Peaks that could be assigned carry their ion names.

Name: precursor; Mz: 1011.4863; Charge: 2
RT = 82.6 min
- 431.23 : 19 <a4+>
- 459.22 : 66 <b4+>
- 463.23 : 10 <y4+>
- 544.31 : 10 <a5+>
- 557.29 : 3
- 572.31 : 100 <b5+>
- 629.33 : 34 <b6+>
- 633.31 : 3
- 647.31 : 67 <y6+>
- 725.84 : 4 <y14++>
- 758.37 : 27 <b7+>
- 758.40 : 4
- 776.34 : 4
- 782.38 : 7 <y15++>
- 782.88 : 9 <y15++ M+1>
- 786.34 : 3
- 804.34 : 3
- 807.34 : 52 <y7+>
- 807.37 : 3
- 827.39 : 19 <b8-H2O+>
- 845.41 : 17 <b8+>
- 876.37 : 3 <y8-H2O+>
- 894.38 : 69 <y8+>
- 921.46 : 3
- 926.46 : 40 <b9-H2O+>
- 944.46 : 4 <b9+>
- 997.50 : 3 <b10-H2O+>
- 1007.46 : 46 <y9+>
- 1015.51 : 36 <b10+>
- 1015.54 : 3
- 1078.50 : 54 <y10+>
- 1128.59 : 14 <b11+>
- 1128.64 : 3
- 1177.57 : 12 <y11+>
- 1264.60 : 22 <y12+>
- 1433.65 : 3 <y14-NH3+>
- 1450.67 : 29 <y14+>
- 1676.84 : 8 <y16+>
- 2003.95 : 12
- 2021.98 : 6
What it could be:
1. (-17.03)-QAYLIGESVALSC(+57.02)PSGMQK (prob. 99%)
Modifications: cyclisation to pyroglutamate on the N-terminus and carbamidomethylation on C13
Chemical formula: C87H140N22O29S2
Monoisotopic mass: 2020.9598 Da
Precursor error: -0.9 ppm
Intensity explained: 94%
Cleavages seen: 12 of 18
Measured neutral mass: 2020.958 Da

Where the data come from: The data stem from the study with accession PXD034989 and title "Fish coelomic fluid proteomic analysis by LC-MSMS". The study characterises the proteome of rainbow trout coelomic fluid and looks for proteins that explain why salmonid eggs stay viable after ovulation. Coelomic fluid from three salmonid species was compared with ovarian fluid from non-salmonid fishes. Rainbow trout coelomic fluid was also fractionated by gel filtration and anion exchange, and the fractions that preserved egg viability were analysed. Digest: trypsin. The instrument was timsTOF Pro.